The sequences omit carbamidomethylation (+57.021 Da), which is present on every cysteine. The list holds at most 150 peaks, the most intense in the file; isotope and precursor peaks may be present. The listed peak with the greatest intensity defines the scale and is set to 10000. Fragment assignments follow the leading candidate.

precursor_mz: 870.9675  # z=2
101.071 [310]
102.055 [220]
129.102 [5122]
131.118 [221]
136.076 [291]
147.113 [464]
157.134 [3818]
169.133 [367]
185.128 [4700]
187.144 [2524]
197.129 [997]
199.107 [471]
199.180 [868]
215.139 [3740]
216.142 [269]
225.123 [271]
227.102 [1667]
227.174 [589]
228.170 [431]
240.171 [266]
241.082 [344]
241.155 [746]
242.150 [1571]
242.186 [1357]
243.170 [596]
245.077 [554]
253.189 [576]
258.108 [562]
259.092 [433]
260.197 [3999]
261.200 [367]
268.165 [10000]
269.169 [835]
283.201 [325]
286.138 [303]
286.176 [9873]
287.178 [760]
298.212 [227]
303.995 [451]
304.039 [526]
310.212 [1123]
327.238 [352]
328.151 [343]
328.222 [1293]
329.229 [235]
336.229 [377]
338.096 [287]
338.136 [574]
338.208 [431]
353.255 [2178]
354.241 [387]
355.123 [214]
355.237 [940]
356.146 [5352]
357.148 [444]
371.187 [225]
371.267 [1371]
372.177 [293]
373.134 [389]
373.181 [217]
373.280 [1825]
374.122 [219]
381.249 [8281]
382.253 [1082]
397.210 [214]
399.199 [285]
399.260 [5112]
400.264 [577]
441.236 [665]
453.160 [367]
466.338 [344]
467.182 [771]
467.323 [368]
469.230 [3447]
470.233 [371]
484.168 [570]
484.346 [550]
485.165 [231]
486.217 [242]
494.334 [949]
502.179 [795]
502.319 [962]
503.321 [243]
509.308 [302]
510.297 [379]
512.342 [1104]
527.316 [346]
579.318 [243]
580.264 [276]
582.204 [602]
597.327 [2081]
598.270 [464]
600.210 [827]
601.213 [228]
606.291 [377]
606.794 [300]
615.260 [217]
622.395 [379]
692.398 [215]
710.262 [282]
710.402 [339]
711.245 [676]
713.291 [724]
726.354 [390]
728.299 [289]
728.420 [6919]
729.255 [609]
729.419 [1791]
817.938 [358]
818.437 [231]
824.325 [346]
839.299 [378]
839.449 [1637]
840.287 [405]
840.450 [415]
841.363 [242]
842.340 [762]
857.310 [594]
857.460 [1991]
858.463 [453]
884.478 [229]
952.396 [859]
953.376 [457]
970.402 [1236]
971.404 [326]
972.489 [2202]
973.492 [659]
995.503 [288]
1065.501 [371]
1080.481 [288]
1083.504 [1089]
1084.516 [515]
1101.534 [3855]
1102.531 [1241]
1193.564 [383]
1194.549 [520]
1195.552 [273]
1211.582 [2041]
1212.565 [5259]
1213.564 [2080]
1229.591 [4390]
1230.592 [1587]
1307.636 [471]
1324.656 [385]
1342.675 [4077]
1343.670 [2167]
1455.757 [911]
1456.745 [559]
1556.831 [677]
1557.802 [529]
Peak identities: imm(Q) (101.071), imm(E) (102.055), a2 (157.134), b2 (185.128), internal LT-28 (187.144), internal LT-18 (197.129), internal EP-28 (199.107), internal LI-28 (199.180), internal LT (215.139), internal LT iso1 (216.142), internal EP (227.102), internal LI (227.174), internal EE-18 (241.082), internal IQ (242.150), y2-18 (242.186), y2-17 (243.170), internal ED (245.077), internal QE (258.108), internal EE (259.092), y2 (260.197), y2 iso1 (261.200), b3-18 (268.165), b3-18 iso1 (269.169), b3 (286.176), b3 iso1 (287.178), internal LTL-18 (310.212), internal LTL (328.222), internal EPE-18 (338.136), internal QED-18 (355.123), internal LIQ (355.237), internal EPE (356.146), internal EPE iso1 (357.148), a4 (371.267), internal EEL (372.177), internal QED (373.134), y3 (373.280), internal EDE (374.122), b4-18 (381.249), b4-18 iso1 (382.253), b4 (399.260), b4 iso1 (400.264), internal PEEL (469.230), internal PEEL iso1 (470.233), a5 (484.346), internal IQED (486.217), b5-18 (494.334), internal QEDE (502.179), y4 (502.319), y4 iso1 (503.321), b5 (512.342), internal PEELK (597.327), y10-18^2+ (606.291), y10-18^2+ iso1 (606.794), b6-18 (622.395), y6-18 (710.402), y6 (728.420), y6 iso1 (729.419), y7-18 (839.449), y7-18 iso1 (840.450), y7 (857.460), y7 iso1 (858.463), b8 (884.478), y8 (972.489), y8 iso1 (973.492), b9-18 (995.503), y9 (1101.534), y9 iso1 (1102.531), y10-18 (1211.582), y10-17 (1212.565), y10-17 iso1 (1213.564), y10 (1229.591), y10 iso1 (1230.592), y11-18 (1324.656), y11 (1342.675), y11 iso1 (1343.670), y12 (1455.757)
Proposed sequence: ALTLIQEDEPEELKI
Assignment confidence: 99%
Molecular formula: C77H129N17O28
Theoretical neutral mass: 1739.9193 Da
Intensity explained: 78%
Backbone bonds with an ion: 11 of 14
Protein match: Histidine--tRNA ligase (hisS, A0AAI8QH06)
Location: 435-449
Taxon: Helicobacter cinaedi
Order not shown by the fragments: A1-L2, P10-E11, K14-I15

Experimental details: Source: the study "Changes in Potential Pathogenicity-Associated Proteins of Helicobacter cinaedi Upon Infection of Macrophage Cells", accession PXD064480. This sample is of Helicobacter cinaedi CCUG 18818 = ATCC BAA-847 origin. Protease used: trypsin. Mass spectrometer used: Q Exactive HF.